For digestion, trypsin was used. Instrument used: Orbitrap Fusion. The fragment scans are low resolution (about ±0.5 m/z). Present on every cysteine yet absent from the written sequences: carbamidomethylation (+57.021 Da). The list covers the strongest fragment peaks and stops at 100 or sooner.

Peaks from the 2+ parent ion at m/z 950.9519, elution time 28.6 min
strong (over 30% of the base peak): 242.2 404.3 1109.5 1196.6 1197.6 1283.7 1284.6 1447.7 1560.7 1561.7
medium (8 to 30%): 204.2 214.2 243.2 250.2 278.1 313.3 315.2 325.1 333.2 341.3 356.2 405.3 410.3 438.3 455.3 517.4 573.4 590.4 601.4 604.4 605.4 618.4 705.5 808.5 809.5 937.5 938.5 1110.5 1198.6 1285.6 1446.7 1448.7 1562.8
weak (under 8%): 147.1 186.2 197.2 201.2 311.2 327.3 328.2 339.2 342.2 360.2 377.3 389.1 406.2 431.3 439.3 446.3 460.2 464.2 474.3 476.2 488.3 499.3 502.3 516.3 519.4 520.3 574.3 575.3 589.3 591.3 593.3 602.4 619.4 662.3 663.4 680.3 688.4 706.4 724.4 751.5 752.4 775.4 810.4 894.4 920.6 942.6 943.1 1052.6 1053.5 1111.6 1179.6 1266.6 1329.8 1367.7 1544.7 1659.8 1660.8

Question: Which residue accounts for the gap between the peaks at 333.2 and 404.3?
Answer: Measured gap 71.1 versus residue mass 71.0: a match to alanine (A).

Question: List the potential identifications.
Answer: AGIVNYSSGDEGFSIAEGK (0.99)

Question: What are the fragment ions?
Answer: 147.1 = y1, 204.2 = y2, 333.2 = y3, 404.3 = y4, 517.4 = y5, 604.4 = y6, 751.5 = y7, 808.5 = y8, 937.5 = y9, 1052.6 = y10, 1109.5 = y11, 1196.6 = y12, 1283.7 = y13, 1446.7 = y14, 1560.7 = y15, 1659.8 = y16, 242.2 = b3, 341.3 = b4, 455.3 = b5, 618.4 = b6, 705.5 = b7, 186.2 = y2-H2O, 315.2 = y3-H2O, 499.3 = y5-H2O, 920.6 = y9-NH3, 1179.6 = y12-NH3, 1266.6 = y13-NH3, 438.3 = b5-NH3, 601.4 = b6-NH3, 688.4 = b7-NH3, 775.4 = b8-NH3, 1367.7 = b14-NH3, 214.2 = a3, 313.3 = a4, 590.4 = a6, 405.3 = y4 13C, 439.3 = b5-NH3 13C, 602.4 = b6-NH3 13C, 605.4 = y6 13C, 619.4 = b6 13C, 706.4 = b7 13C, 809.5 = y8 13C, 1110.5 = y11 13C, 1197.6 = y12 13C, 1284.6 = y13 13C, 1660.8 = y16 13C